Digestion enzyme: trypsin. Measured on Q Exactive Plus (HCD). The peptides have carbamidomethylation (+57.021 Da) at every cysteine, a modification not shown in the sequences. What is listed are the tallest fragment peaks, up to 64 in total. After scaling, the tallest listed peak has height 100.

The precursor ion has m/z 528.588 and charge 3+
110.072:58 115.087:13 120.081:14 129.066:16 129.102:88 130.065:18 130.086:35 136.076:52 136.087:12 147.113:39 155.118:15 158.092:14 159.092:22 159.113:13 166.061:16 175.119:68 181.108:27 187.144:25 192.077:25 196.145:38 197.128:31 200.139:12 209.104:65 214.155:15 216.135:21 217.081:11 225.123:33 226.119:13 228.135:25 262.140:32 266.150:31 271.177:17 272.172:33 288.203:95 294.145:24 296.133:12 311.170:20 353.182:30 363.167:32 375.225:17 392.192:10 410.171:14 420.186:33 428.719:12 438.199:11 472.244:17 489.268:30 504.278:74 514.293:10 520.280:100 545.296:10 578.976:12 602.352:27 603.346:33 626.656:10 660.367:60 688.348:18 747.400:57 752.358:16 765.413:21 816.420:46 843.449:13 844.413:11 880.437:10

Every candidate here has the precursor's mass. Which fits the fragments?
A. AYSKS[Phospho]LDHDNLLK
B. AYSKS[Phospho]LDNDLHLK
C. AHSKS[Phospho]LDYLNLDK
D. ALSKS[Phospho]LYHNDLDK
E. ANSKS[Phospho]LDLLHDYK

C, sequence AHSKS[Phospho]LDYLNLDK. Matched b and y ions by option: 3 for A, 1 for B, 10 for C, 3 for D and 1 for E.

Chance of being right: 90%
Close rivals: AHS[Phospho]KSLDYLNLDK - 10%
Annotated peaks (top candidate): 129.10 = y1-H2O; 504.28 = internal YLNL; 209.10 = b2; 110.07 = immonium H; 747.40 = y6-H2O; 136.08 = immonium Y; 147.11 = y1; 130.09 = y1-NH3; 262.14 = y2; 489.27 = y4; 181.11 = a2; 602.35 = y5; 765.41 = y6; 375.23 = y3; 472.24 = y4-NH3; 410.17 = b7(2+); 296.13 = b3; 880.44 = y7